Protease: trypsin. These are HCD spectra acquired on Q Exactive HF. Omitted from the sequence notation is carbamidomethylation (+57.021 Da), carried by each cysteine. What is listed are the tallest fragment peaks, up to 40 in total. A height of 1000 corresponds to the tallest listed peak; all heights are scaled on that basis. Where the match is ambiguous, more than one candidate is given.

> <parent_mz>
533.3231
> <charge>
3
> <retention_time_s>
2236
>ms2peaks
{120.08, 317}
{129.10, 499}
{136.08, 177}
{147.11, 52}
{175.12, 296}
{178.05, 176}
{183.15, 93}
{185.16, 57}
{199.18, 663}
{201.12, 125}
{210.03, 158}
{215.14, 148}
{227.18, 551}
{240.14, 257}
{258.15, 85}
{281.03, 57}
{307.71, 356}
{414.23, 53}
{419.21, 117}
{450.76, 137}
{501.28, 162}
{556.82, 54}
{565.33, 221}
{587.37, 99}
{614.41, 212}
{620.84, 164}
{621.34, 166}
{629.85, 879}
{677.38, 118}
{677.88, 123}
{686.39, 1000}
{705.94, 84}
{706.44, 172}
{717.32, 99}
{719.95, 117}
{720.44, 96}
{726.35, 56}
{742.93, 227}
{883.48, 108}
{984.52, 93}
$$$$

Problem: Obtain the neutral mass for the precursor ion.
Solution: 1596.947 Da, found by subtracting 1.00728 from the m/z and multiplying the difference by 3.

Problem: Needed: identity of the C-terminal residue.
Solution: R, that is, arginine.

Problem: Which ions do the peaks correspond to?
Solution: 686.39 y(13)++, 629.85 y(12)++, 199.18 a(2), 227.18 b(2), 307.71 y(5)++, 175.12 y(1), 240.14 internal EK-H2O, 742.93 y(14)++, 565.33 y(11)++, 614.41 y(5), 621.34 y(12)-H2O++ isotope, 620.84 y(12)-H2O++, 501.28 y(10)++, 450.76 y(9)++, 677.88 y(13)-NH3++, 677.38 y(13)-H2O++, 883.48 y(9)-NH3, 258.15 internal EK

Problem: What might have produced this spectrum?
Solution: ILIEKTGGGDGLRLR [very likely, 90%]

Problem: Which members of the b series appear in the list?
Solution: b2.

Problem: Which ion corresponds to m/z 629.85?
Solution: Peak m/z 629.85 -> y(12)++: the last 12 residues (EKTGGGDGLRLR), charge 2+.